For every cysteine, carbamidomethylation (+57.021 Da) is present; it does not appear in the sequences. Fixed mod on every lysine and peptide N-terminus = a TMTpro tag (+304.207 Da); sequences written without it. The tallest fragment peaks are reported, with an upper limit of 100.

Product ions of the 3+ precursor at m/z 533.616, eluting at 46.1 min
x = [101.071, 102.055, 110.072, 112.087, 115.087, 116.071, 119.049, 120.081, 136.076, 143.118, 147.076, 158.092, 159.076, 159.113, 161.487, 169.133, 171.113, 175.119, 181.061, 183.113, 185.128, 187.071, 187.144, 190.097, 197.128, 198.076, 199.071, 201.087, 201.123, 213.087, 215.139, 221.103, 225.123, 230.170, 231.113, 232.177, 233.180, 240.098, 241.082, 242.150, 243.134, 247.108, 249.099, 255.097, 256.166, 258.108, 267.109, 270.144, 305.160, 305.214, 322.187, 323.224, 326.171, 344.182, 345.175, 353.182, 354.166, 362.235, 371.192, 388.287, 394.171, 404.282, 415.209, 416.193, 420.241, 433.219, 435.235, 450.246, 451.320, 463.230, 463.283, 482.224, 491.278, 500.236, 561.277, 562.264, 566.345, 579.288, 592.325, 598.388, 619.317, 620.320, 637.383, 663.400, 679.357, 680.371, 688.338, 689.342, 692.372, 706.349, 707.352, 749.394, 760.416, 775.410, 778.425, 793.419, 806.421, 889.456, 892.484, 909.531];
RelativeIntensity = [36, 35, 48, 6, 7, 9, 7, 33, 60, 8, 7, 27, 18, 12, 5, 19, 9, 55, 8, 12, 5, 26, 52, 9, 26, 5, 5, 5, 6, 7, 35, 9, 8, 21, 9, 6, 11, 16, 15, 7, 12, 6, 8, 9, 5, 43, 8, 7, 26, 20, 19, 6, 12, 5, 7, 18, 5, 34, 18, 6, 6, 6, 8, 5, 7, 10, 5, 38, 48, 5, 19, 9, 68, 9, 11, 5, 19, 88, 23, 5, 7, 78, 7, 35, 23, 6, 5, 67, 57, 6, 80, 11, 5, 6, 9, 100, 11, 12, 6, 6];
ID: GEESVTLEQFR [0.99]
Mods: only the fixed ones
Monoisotopic mass: 1597.8272 Da
Matched intensity: 66%
Bond coverage: 10 of 10
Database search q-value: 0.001
Protein match: Zinc finger ZZ-type and EF-hand domain-containing protein 1 (ZZEF1, O43149)
Position in protein: 91-101
Measured neutral mass: 1597.826 Da
Residues the ladder does not order: none
Matched peaks: 101.07: imm(Q); 102.06: imm(E); 112.09: imm(R-NH3); 120.08: imm(F); 158.09: y(1)-NH3; 175.12: y(1); 183.11: int VT-H2O; 187.14: int TL-CO; 197.13: int TL-H2O; 201.12: int VT; 215.14: int TL; 225.12: int LE-H2O; 240.10: int EQ-H2O; 243.13: int LE; 258.11: int EQ; 305.16: y(2)-NH3; 305.21: cleaved tag; 322.19: y(2); 326.17: int TLE-H2O; 344.18: int TLE; 353.18: int LEQ-H2O; 362.24: b(1); 371.19: int LEQ; 433.22: y(3)-NH3; 450.25: y(3); 463.28: a(2); 491.28: b(2); 561.28: y(4)-H2O; 562.26: y(4)-NH3; 579.29: y(4); 592.33: a(3); 620.32: b(3); 679.36: a(4); 689.34: b(4)-H2O; 692.37: y(5); 707.35: b(4); 775.41: y(6)-H2O; 778.43: a(5); 793.42: y(6); 806.42: b(5); 889.46: b(6)-H2O; 892.48: y(7)

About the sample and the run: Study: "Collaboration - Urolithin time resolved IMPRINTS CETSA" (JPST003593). The sample was prepared from Homo sapiens. Time-resolved IMPRINTS-CETSA was used to profile changes in protein thermal stability and abundance in HEK293 cells treated with urolithin. Cells from three biological replicates treated with DMSO or urolithin for 30 min, 2 h, 6 h and 12 h were heated and multiplexed with TMT16 labels, and each multiplex was fractionated before LC-MS. Enzymatic digestion was performed using trypsin. The peptide ions were fragmented by HCD; the mass spectrometer was Q Exactive.